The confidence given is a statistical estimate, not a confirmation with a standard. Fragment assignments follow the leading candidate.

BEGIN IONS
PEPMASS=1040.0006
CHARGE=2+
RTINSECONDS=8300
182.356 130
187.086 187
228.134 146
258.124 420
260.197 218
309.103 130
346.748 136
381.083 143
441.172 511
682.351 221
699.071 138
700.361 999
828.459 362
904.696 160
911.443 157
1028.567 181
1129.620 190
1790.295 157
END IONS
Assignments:
- y2+ +IK, 260.197
- y7+, 700.361
- y8+ +K, 828.459
- y10+ +TV, 1028.567
- y11+ +T, 1129.620
- y16++, 911.443
- b2+ +AW, 258.124
- y7-H2O+, 682.351
- int(PGGND), 441.172
ID: AWYDYNHTTVKPGGNDIK
Confidence: probable, 90%
Matched intensity: 71% | Cleavages seen: 6 of 17 | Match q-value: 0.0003 | Neutral mass: 2077.987 Da | Termini: one end was not made by the enzyme

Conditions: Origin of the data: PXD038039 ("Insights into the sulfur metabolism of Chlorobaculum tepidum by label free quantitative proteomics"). The sample comes from Chlorobaculum tepidum TLS. The sample: material: whole cell lysate; time: 20 hours post incubation. Proteolysis: trypsin. Fragmentation: HCD.